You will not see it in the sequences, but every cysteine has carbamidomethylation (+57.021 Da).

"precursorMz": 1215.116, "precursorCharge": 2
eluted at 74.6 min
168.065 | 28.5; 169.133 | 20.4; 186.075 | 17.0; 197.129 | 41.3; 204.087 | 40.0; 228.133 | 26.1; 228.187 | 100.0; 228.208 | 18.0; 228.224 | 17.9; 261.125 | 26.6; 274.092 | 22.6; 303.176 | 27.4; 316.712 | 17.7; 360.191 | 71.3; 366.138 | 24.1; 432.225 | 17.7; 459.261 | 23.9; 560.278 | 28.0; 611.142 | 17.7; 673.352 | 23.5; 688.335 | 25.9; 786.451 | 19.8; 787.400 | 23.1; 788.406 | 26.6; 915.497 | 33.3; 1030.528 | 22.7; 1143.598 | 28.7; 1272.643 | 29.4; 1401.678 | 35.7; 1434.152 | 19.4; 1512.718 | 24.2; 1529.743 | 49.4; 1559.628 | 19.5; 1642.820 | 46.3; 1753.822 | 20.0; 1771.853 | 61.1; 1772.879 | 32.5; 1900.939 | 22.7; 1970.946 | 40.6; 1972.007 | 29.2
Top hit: VPYVAQEIQEEIDELLQEQR 0.99
Molecular formula: C106H169N27O38
Calculated mass: 2428.2122 Da
Backbone bonds with an ion: 16 of 19
Protein: Amyloid beta precursor like protein 2 (APLP2, Q06481)
Residues the ladder does not order: V1-P2, A5-Q6, Q19-R20
Fragment assignments: 169.133 -> a2; 197.129 -> b2; 261.125 -> int(PY); 303.176 -> y2; 360.191 -> b3; 432.225 -> y3; 459.261 -> b4; 560.278 -> y4; 673.352 -> y5; 786.451 -> y6; 787.400 -> b7; 915.497 -> y7; 1030.528 -> y8; 1143.598 -> y9; 1272.643 -> y10; 1401.678 -> y11; 1512.718 -> y12-NH3; 1529.743 -> y12; 1642.820 -> y13; 1771.853 -> y14; 1970.946 -> y16

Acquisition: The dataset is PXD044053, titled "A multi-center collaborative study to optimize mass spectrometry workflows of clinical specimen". Sample origin: Homo sapiens. Pooled plasma or CSF digested with lab-specific protocols (in-gel, in-solution, SP3, PreOmics kits; trypsin or LysC-trypsin), iRT peptides spiked; nano/micro-flow LC on Orbitrap (Exploris, Q Exactive HF/HF-X) or timsTOF, DDA and DIA, ten replicates per setup. The digest was prepared with trypsin. The method of fragmentation was HCD.